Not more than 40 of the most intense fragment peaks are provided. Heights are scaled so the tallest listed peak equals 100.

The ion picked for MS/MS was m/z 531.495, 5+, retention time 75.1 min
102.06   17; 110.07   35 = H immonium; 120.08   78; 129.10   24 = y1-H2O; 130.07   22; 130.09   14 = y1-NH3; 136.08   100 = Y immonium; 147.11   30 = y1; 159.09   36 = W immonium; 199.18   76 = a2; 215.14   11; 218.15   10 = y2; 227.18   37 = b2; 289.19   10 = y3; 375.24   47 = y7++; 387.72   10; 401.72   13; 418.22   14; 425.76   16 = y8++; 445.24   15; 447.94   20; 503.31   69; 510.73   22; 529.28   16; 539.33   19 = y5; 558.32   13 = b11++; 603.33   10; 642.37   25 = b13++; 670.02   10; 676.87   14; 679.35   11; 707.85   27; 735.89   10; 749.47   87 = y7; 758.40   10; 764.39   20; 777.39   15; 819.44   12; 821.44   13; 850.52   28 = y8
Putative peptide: LLLPRGGSPHSPAWNGYTPLHIAAK
Certainty: fairly confident, 90%
Monoisotopic mass: 2652.4289 Da; Bonds covered: 9 of 24; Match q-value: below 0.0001; Protein: Ankyrin-1 (Ank1, Q02357); Protein positions: 583-607; Organism: Mus musculus; Precursor neutral mass: 2652.439 Da

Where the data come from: Sampled organism(s): Mus musculus. The sample: strain: C57BL/10J; extract: SDS lysate, MED FASP LysC and trypsin digest. Enzyme: trypsin. The instrument in this experiment was Q Exactive HF; ions were fragmented by HCD.